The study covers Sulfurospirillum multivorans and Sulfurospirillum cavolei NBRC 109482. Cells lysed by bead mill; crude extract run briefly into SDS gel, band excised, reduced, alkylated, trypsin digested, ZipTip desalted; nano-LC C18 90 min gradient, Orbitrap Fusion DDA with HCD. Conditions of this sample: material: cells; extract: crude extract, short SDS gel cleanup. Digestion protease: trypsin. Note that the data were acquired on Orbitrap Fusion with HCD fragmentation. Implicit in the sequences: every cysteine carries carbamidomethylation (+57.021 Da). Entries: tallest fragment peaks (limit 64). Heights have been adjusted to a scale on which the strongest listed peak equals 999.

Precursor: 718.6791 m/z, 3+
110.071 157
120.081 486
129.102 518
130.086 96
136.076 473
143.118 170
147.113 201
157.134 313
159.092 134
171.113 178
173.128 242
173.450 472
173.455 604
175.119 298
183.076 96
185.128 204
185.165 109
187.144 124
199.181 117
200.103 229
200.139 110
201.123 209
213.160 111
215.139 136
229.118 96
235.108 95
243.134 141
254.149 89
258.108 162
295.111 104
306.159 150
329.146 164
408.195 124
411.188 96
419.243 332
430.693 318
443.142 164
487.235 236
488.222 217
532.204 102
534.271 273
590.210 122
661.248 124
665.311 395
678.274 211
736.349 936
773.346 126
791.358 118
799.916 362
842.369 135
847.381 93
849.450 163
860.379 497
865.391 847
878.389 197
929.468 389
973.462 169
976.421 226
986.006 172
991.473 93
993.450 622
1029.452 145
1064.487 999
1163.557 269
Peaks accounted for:
- 175.12: y1
- 306.16: y2
- 419.24: y3
- 534.27: y4
- 665.31: y5
- 736.35: y6
- 865.39: y7
- 993.45: y8
- 1064.49: y9
- 1163.56: y10
- 678.27: b6
- 791.36: b7
- 878.39: b8
- 991.47: b9
- 847.38: y7-H2O
- 976.42: y8-NH3
- 488.22: y8-H2O++
- 443.14: b4-NH3
- 590.21: b5-NH3
- 661.25: b6-NH3
- 773.35: b7-H2O
- 860.38: b8-H2O
- 973.46: b9-H2O
- 143.12: VA-CO internal
- 157.13: AL-CO internal
- 171.11: VA internal
- 173.13: LS-CO internal
- 185.13: AL internal
- 185.17: LV-CO internal
- 200.10: AQ internal
- 201.12: LS internal
- 213.16: LV internal
- 229.12: DI internal
- 258.11: QE internal
- 329.15: AQE internal
- 120.08: imm. F
Best candidate: QSEDFALSLVAQEAMDIMR (prob. 0.99)
PTMs: none; Calculated monoisotopic mass: 2153.0133 Da; Mass error: +1.0 ppm; Matched intensity: 63%; Backbone bonds with an ion: 13 of 18; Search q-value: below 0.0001; Species: Sulfurospirillum multivorans; Neutral mass: 2153.015 Da; Order not shown by the fragments: Q1-A6